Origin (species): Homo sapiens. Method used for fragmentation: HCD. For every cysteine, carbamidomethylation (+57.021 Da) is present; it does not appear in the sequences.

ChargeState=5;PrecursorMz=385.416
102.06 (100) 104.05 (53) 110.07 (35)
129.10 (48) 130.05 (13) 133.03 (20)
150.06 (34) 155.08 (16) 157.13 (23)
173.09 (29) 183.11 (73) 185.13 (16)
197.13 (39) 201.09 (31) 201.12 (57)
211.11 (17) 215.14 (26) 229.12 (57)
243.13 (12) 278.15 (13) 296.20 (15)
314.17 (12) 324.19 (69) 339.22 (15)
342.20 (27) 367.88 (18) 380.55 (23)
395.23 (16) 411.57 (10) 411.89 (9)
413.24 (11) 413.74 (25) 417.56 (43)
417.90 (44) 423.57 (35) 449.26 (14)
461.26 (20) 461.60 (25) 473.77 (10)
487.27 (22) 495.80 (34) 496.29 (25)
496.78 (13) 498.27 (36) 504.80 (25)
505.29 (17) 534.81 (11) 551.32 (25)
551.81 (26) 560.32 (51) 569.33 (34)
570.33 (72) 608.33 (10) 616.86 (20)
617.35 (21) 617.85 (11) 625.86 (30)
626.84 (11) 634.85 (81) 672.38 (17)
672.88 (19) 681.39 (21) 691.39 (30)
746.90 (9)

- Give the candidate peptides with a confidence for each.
  EVLAELEALERRVHKM
Estimated confidence: 0.99

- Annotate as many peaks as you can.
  [(102.06, "a1+"), (104.05, "M immonium"), (110.07, "H immonium"), (150.06, "y1+"), (157.13, "internal-LA-CO"), (173.09, "internal-AE-CO"), (185.13, "internal-LA"), (201.09, "internal-AE"), (201.12, "a2+"), (211.11, "b2-H2O+"), (215.14, "internal-EL-CO"), (229.12, "b2+"), (243.13, "internal-EL"), (278.15, "y2+"), (314.17, "internal-LAE"), (324.19, "b3-H2O+"), (342.20, "b3+"), (380.55, "y9+++"), (395.23, "b4-H2O+"), (413.24, "b4+"), (413.74, "y6++"), (423.57, "y10+++"), (461.26, "y11+++"), (461.60, "y11+++ isotope"), (534.81, "y8++"), (570.33, "y9++"), (634.85, "y10++"), (691.39, "y11++"), (746.90, "y12-H2O++")]

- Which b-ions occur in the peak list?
  b2, b3 and b4.

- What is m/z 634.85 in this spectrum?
  You are looking at y10++ at m/z 634.85, which corresponds to the last 10 residues (EALERRVHKM), charge 2+.

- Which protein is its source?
  Phosphoenolpyruvate carboxykinase [GTP], mitochondrial (PCK2, Q16822), residues 625 to 640.